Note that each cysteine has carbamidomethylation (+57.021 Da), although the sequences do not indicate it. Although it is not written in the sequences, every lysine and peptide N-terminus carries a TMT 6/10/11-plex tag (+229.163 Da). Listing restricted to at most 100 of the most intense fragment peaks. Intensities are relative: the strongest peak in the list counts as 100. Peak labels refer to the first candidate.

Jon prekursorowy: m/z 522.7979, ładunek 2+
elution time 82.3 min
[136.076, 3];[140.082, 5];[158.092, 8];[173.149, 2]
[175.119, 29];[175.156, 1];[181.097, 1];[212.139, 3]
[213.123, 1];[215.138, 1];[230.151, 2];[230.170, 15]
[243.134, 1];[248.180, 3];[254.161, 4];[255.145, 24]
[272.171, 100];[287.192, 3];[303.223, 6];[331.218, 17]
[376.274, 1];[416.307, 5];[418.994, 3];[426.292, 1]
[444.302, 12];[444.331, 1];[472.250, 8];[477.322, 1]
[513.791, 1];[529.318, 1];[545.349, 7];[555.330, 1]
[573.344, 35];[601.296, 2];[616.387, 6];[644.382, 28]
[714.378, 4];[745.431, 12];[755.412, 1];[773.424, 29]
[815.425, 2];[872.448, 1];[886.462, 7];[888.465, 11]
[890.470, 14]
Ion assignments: 175.119 is y1, 272.171 is y2, 472.250 is y4, 601.296 is y5, 714.378 is y6, 331.218 is b1, 444.302 is b2, 573.344 is b3, 644.382 is b4, 773.424 is b5, 158.092 is y1-NH3, 254.161 is y2-H2O, 255.145 is y2-NH3, 426.292 is b2-H2O, 555.330 is b3-H2O, 755.412 is b5-H2O, 303.223 is a1, 416.307 is a2, 545.349 is a3, 616.387 is a4, 745.431 is a5, 513.791 is p-H2O++, 215.138 is internal IE-CO, 243.134 is internal IE, 230.170 is whole tag
Suggested sequence: TIEAEPR
Est. probability: 99%
Also possible: none close
Precursor error: -0.2 ppm; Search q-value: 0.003; Source protein: NADH dehydrogenase [ubiquinone] iron-sulfur protein 8, mitochondrial (NDUFS8, O00217); Position in protein: 127-133; Taxon: Homo sapiens; Cleavage: one end was not made by the enzyme; Residues the ladder does not order: none

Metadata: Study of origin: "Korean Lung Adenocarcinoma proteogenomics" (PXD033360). The sample was obtained from Homo sapiens. Recorded for this sample: material: lung tissue; clinical group: never-smoker lung adenocarcinoma without EGFR or ALK alteration; extract: tryptic peptides, high-pH reversed-phase fraction, global proteome; fraction: 10. Digestion protease: trypsin. The measurements used Q Exactive as the mass spectrometer and HCD for fragmentation.